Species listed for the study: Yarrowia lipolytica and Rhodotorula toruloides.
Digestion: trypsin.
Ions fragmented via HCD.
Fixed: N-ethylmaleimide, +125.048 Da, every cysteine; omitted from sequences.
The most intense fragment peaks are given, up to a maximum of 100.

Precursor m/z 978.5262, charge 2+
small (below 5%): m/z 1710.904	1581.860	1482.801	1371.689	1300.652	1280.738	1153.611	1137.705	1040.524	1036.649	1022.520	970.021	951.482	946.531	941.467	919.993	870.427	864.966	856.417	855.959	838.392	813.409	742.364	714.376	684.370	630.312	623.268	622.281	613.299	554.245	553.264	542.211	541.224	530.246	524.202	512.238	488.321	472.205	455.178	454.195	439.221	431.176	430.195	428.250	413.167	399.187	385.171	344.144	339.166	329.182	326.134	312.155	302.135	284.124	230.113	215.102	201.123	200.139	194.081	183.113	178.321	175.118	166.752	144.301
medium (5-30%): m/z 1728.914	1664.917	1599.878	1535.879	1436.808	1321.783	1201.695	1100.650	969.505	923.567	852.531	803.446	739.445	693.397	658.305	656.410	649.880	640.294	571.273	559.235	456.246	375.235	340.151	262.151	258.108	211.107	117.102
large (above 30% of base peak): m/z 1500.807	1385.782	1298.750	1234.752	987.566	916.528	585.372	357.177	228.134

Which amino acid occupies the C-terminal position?
R, arginine.

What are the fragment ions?
y12 1298.750; b3 357.177; y14 1500.807; y9 987.566; b2 228.134; y13 1385.782; y8 916.528; y5 585.372; y12-CH4SO 1234.752; y6 656.410; y7 803.446; y16 1728.914; y15 1599.878; y14-CH4SO 1436.808; y13-CH4SO 1321.783; y10 1100.650; b2-NH3 211.107; y2 262.151; b4 456.246; y9-CH4SO 923.567; y12++ 649.880; internal-QE 258.108; b6 658.305; b5 571.273; y11 1201.695; y8-CH4SO 852.531; b3-NH3 340.151; y3 375.235; b6-H2O 640.294; y15-CH4SO 1535.879; y16-CH4SO 1664.917; y13++ 693.397; y7-CH4SO 739.445; b10 1040.524; a4 428.250; y1 175.118; b9-H2O 951.482; y14-H2O 1482.801; internal-QEVD 472.205; parent-CH4SO++ 946.531; y10-CH4SO 1036.649; b11 1153.611; y12-H2O 1280.738; y17-H2O++ 919.993; a6 630.312; y11-CH4SO 1137.705; b13 1371.689; y16++ 864.966; b12 1300.652; y16-H2O 1710.904; b10-H2O 1022.520; internal-EVD-H2O 326.134; internal-EVDS 431.176; b5-H2O 553.264; internal-LS 201.123; b3-H2O 339.166; internal-VDS-H2O 284.124; internal-LS-H2O 183.113; y15-H2O 1581.860; internal-EVD 344.144; parent-NH3++ 970.021; internal-VDS 302.135; a2 200.139; internal-VDSP 399.187; b5-NH3 554.245; b8-H2O 838.392; a3 329.182; y4 488.321; internal-VD 215.102; b4-NH3 439.221; y16-H2O++ 855.959; internal-QE-CO 230.113

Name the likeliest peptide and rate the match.
VQEVDSPTLALM[+15.9949]APLLSR
Certainty: very strong, 99%

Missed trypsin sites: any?
Count: 0.

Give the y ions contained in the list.
y1, y2, y3, y4, y5, y6, y7, y8, y9, y10, y11, y12, y13, y14, y15 and y16.

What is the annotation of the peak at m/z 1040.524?
m/z 1040.524: b10, the first 10 residues (VQEVDSPTLA), charge 1+.